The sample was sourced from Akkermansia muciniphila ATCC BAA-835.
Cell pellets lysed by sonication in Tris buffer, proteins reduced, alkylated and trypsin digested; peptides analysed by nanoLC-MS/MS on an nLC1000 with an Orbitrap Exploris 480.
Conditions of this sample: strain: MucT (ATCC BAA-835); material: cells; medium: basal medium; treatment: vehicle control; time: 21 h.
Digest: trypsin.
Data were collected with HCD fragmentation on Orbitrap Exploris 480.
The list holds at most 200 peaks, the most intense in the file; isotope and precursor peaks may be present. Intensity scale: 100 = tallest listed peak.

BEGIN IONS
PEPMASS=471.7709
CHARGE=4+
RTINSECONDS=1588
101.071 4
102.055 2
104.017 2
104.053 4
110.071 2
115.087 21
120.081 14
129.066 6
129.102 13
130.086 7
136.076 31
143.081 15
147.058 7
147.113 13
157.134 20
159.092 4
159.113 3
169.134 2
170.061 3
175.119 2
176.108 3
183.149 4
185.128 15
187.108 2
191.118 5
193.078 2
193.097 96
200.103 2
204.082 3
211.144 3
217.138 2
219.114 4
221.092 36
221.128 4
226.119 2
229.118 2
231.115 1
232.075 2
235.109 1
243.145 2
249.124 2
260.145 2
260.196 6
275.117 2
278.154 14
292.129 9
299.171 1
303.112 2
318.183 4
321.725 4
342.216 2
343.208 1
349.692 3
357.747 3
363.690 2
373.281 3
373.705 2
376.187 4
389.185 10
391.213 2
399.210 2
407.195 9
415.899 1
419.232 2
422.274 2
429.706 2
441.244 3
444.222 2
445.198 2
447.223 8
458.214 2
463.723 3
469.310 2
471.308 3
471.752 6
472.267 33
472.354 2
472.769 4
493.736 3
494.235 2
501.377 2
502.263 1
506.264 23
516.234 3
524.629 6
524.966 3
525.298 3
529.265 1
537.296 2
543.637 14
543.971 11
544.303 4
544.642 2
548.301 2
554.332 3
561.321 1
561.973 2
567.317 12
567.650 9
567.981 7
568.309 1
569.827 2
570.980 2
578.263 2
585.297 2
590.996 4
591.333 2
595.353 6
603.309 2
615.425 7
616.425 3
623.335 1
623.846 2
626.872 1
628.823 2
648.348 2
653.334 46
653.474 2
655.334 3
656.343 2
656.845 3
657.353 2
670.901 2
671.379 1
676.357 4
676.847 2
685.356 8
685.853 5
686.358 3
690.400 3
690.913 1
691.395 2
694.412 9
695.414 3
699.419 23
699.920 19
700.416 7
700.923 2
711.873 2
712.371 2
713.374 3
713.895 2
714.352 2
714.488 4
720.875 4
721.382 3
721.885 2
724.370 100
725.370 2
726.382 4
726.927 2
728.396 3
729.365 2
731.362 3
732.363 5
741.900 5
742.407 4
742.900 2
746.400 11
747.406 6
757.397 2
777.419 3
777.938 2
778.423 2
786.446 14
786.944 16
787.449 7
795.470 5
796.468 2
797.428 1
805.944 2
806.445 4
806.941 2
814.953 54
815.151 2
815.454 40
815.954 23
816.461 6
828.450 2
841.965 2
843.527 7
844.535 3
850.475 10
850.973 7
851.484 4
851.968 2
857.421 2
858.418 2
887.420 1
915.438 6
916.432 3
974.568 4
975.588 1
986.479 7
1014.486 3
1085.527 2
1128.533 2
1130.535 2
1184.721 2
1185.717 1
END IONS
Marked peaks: {"102.055": "E immonium", "104.053": "M immonium", "129.102": "y1-H2O", "130.086": "y1-NH3", "147.113": "y1", "157.134": "a2", "185.128": "b2", "200.103": "internal-AAG", "260.196": "y2", "303.112": "internal-AGC[+71.0371]", "342.216": "internal-VNK", "357.747": "y6^2", "373.281": "y3", "399.210": "b8^2", "422.274": "y7^2", "445.198": "internal-GC[+71.0371]GR", "469.310": "internal-NKLI", "501.377": "y4", "524.629": "y13^3", "524.966": "y13^3 M+1", "525.298": "y13^3 M+2", "543.637": "y14^3", "543.971": "y14^3 M+1", "544.303": "y14^3 M+2", "544.642": "y14^3 M+3", "567.317": "y15^3", "567.650": "y15^3 M+1", "567.981": "y15^3 M+2", "590.996": "y16^3", "591.333": "y16^3 M+1", "615.425": "y5", "616.425": "y5 M+1", "670.901": "y11^2", "690.913": "y12-NH3^2", "699.419": "y12^2", "699.920": "y12^2 M+1", "700.416": "y12^2 M+2", "700.923": "y12^2 M+3", "714.488": "y6", "777.938": "y13-NH3^2", "786.446": "y13^2", "786.944": "y13^2 M+1", "787.449": "y13^2 M+2", "805.944": "y14-H2O^2", "806.445": "y14-NH3^2", "806.941": "y14-NH3^2 M+1", "814.953": "y14^2", "815.454": "y14^2 M+1", "815.954": "y14^2 M+2", "816.461": "y14^2 M+3", "841.965": "y15-NH3^2", "843.527": "y7", "844.535": "y7 M+1", "850.475": "y15^2", "850.973": "y15^2 M+1", "974.568": "y8", "1184.721": "y10", "1185.717": "y10 M+1"}
Matches:
#1 IAAGC[+71.0371]GRPLMEVNKLIK: 75%